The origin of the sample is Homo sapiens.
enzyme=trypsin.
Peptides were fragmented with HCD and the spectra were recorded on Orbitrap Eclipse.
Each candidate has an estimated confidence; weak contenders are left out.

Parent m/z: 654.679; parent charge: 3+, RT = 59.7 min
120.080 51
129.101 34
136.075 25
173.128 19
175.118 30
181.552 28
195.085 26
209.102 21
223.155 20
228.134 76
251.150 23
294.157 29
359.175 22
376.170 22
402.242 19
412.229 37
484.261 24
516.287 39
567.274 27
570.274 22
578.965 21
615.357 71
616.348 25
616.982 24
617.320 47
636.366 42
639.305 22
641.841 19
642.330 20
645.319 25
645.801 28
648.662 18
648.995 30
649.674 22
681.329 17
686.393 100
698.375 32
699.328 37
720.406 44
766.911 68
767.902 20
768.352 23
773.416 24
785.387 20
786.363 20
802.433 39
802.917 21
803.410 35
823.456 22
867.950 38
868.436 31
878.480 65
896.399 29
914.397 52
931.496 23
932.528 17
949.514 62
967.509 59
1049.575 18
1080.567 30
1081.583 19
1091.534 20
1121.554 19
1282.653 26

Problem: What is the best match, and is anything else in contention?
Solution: INMAHLCVIGSHAVNGVAR (prob. 99%)

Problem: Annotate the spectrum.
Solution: y7 686.393, b2 228.134, y6 615.357, y15^2 766.911, y10-H2O 949.514, y10 967.509, y18^3 M+1 617.320, y16^2 802.433, y5 516.287, y17^2 867.950, y8^2 412.229, y14^2 698.375, precursor-NH3^3 648.995, y1 175.118, b5 567.274, y13 1282.653, y10^2 484.261, y18^3 616.982, internal HL 251.150, y8 823.456, b3 359.175, y17^3 578.965, internal AH 209.102, internal HL-CO 223.155, y4 402.242, y13^2 641.841, b11-H2O 1121.554, precursor-H2O^3 648.662